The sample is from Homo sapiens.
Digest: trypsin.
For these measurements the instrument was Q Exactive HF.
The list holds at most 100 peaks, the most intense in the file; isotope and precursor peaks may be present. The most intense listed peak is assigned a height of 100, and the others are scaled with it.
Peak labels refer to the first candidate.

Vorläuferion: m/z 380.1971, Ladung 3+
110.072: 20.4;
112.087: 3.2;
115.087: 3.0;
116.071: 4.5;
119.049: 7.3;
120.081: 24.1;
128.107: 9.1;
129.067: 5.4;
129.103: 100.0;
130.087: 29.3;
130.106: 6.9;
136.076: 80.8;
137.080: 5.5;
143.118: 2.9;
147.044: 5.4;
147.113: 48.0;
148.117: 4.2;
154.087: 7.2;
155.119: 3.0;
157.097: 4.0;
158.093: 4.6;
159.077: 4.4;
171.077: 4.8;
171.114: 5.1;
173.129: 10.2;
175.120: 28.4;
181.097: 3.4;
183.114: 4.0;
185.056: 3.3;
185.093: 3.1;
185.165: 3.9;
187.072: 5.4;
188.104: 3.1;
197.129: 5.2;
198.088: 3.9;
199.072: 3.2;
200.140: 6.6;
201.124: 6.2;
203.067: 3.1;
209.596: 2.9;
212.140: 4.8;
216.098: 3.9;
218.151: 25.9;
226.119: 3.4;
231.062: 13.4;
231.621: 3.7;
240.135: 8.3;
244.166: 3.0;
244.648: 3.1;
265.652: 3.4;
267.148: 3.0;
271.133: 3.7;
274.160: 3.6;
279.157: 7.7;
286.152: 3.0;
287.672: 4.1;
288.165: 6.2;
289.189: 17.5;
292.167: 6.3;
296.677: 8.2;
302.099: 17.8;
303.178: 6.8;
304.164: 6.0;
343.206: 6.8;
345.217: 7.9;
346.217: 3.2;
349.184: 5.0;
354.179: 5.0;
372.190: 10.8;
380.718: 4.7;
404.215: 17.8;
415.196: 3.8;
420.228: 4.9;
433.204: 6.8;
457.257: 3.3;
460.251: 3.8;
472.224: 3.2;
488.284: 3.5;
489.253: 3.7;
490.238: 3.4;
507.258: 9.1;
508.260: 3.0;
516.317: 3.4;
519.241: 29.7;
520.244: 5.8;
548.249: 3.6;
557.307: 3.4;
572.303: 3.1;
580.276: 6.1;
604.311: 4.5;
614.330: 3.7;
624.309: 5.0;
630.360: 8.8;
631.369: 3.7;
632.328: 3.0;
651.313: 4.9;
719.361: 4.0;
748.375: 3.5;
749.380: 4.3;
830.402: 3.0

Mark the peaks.
147.113 (y1 +K); 218.151 (y2 +A); 289.189 (y3 +A); 404.215 (y4 +D); 519.241 (y5 +D); 632.328 (y6 +L); 719.361 (y7 +S); 292.167 (b2 +YK); 420.228 (b3 +Q); 507.258 (b4 +S); 129.103 (y1-H2O); 130.087 (y1-NH3); 200.140 (y2-H2O); 201.124 (y2-NH3); 489.253 (b4-H2O); 302.099 (int DDA); 136.076 (Imm-Y); 130.106 (y1-H2O isotope); 137.080 (Imm-Y isotope); 148.117 (y1 isotope); 508.260 (b4 isotope); 520.244 (y5 isotope)

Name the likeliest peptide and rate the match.
YKQSLDDAAK [99%]

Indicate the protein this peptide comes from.
Desmoplakin (DSP, P15924), residues 1465 to 1474.